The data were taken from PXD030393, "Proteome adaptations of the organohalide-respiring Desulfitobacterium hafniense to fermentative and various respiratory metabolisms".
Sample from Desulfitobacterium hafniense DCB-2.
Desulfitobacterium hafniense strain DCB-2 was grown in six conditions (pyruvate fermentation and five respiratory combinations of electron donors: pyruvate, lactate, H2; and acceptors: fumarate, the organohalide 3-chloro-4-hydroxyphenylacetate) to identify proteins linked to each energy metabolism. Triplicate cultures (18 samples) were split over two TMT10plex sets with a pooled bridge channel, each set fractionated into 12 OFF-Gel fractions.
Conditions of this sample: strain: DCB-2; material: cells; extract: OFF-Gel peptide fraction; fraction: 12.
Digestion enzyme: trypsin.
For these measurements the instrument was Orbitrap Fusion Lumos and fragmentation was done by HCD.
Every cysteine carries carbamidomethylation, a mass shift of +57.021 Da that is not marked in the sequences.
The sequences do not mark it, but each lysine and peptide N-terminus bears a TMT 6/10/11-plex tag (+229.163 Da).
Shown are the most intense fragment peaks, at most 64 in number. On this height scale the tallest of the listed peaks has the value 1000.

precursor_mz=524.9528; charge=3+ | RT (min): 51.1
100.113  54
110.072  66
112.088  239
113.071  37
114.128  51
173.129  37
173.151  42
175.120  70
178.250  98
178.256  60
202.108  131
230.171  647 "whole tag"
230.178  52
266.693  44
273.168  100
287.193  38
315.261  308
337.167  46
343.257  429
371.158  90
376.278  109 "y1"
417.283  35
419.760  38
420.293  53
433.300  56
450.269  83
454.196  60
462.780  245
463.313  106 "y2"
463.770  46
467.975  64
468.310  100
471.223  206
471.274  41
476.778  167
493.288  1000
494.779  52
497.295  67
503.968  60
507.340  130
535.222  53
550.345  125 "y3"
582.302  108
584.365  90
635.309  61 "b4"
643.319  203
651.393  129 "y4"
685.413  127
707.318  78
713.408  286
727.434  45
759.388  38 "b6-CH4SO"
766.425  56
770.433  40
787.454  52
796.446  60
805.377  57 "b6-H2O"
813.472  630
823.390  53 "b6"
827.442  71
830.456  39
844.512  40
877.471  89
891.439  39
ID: M(+15.99)GSNTSVTSSK (0.90)
Calculated monoisotopic mass: 1571.8231 Da | Mass error: +8.6 ppm | Backbone bonds with an ion: 6 of 10 | Protein match: Fumarate reductase/succinate dehydrogenase flavoprotein domain protein (Dhaf_2538, B8FUF1) | Protein's organism: Desulfitobacterium hafniense